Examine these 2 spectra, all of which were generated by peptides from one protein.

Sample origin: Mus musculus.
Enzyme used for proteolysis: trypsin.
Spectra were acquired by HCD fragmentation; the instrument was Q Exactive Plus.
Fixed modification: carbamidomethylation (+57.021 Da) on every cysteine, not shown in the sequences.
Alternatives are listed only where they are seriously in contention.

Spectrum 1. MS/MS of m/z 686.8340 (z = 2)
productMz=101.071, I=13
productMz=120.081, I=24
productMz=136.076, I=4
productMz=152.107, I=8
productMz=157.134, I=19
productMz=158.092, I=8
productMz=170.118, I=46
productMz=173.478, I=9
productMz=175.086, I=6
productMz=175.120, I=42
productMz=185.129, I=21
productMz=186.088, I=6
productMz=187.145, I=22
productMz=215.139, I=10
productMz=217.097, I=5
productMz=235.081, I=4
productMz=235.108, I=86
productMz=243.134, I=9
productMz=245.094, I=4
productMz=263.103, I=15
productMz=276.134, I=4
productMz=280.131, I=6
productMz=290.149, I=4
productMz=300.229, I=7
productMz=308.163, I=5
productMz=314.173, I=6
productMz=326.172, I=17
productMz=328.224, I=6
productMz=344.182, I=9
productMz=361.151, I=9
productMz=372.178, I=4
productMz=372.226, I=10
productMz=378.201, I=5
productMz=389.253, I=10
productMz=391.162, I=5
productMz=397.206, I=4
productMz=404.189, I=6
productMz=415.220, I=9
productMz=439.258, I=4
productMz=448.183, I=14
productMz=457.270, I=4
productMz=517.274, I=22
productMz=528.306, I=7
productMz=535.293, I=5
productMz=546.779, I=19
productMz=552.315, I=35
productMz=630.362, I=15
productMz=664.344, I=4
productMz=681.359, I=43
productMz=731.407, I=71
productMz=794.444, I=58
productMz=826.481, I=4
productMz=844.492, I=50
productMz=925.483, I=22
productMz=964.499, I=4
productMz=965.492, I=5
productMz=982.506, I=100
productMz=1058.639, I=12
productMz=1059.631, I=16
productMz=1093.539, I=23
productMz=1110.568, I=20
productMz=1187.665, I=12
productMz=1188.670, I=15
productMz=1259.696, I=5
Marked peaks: 175.120 = y1, 389.253 = y2, 552.315 = y3, 681.359 = y4, 794.444 = y5, 925.483 = y6, 982.506 = y7, 1110.568 = y8, 263.103 = b2, 391.162 = b3, 448.183 = b4, 158.092 = y1-17, 372.226 = y2-17, 535.293 = y3-17, 964.499 = y7-18, 1093.539 = y8-17, 546.779 = y8-18(2+), 245.094 = b2-18, 235.108 = a2, 186.088 = int(QG), 215.139 = int(LE-28), 243.134 = int(LE), 276.134 = int(FQ), 378.201 = int(YK(+86.04)), 101.071 = immonium Q, 120.081 = immonium F, 136.076 = immonium Y
First choice: DFQGMLEYK(+86.04)R (0.90)

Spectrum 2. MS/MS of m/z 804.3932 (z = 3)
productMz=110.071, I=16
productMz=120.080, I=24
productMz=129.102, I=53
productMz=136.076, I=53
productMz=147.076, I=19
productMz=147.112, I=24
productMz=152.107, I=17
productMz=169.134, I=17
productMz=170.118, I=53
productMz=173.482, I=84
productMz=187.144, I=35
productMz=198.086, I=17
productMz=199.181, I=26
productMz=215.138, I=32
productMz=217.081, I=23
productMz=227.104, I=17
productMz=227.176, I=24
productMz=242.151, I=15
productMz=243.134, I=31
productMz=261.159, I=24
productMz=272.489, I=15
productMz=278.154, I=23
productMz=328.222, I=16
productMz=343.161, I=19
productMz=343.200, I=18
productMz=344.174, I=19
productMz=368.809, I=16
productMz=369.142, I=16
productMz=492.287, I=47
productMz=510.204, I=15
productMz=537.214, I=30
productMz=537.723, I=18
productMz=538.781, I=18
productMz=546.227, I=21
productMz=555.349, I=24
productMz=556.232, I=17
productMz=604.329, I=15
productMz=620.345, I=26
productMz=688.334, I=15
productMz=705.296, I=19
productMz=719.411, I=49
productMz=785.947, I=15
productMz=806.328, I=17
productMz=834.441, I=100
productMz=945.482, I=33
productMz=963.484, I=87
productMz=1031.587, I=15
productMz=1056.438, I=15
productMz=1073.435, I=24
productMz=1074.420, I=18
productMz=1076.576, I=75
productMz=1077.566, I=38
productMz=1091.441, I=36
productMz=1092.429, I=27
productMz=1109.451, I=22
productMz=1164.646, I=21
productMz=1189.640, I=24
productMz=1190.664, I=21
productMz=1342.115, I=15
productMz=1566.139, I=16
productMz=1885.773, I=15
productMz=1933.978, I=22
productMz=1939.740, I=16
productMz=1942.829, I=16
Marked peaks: 147.112 = y1, 278.154 = y2, 492.287 = y3, 620.345 = y4, 719.411 = y5, 834.441 = y6, 963.484 = y7, 1076.576 = y8, 538.781 = y8(2+), 1189.640 = y9, 705.296 = b6, 806.328 = b7, 1109.451 = b10, 129.102 = y1-18, 945.482 = y7-18, 556.232 = b5-18, 1091.441 = b10-18, 1092.429 = b10-17, 546.227 = b10-18(2+), 328.222 = int(TIL), 343.161 = int(DVQ)
First choice: DDKNTMTDSTILLEDVQK(+86.04)MK (0.90)

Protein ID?
Unconventional myosin-Va (Myo5a, Q99104).